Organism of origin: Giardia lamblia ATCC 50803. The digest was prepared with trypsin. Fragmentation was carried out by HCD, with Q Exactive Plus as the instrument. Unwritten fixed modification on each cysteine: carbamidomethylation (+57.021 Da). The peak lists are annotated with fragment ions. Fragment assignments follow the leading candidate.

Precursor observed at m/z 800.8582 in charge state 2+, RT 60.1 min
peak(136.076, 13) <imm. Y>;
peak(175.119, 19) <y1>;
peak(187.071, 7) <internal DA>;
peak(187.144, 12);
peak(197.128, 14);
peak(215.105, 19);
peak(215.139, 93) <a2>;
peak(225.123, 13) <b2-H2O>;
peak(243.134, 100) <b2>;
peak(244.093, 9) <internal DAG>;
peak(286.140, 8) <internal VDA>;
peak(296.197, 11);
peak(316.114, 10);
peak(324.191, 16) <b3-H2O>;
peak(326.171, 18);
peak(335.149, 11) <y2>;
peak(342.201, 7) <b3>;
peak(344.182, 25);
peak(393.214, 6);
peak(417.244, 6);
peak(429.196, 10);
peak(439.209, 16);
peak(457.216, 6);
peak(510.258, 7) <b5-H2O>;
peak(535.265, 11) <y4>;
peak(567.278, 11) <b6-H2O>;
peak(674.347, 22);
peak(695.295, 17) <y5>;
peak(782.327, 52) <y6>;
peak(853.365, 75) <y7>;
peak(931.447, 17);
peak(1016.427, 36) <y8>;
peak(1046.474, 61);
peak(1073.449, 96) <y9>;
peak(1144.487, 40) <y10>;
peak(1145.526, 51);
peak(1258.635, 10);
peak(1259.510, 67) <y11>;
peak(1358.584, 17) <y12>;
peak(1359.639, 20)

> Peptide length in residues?
Number of residues: 14.

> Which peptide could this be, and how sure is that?
ELVDAGYASCSLCR [almost certain]
Probably mixed in: LETLVDEQGAEIER, 2+, precursor 801.40. Ions: b3 344.18, y3 417.24, y6 674.35, y8 931.45, y9 1046.47